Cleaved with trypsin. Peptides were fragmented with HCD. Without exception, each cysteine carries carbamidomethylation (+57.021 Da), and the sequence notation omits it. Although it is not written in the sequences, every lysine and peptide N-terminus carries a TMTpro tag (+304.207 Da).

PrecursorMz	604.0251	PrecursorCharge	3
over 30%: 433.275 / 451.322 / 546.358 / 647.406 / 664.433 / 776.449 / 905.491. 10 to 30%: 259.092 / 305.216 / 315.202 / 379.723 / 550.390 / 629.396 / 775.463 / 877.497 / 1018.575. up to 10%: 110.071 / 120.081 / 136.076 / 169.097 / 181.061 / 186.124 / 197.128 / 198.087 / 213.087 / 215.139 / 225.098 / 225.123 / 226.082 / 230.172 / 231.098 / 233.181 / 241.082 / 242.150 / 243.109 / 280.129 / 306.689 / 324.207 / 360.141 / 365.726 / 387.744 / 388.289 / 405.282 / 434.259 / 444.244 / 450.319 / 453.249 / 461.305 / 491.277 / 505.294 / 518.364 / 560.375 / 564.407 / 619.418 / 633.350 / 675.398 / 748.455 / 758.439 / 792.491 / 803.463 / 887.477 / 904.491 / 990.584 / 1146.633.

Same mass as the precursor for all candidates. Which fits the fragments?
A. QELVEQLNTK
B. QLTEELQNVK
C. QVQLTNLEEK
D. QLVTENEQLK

B (QLTEELQNVK).

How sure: 0.99
Marked peaks: 451.322 y1; 550.390 y2; 664.433 y3; 792.491 y4; 433.275 b1; 546.358 b2; 647.406 b3; 776.449 b4; 905.491 b5; 1018.575 b6; 1146.633 b7; 324.207 y3-NH3++; 775.463 y4-NH3; 629.396 b3-H2O; 758.439 b4-H2O; 887.477 b5-H2O; 405.282 a1; 518.364 a2; 748.455 a4; 877.497 a5; 990.584 a6; 197.128 internal-LT-H2O; 213.087 internal-TE-H2O; 215.139 internal-LT; 231.098 internal-TE; 241.082 internal-EE-H2O; 242.150 internal-LQ; 243.109 internal-QN; 259.092 internal-EE; 360.141 internal-TEE; 305.216 tag ion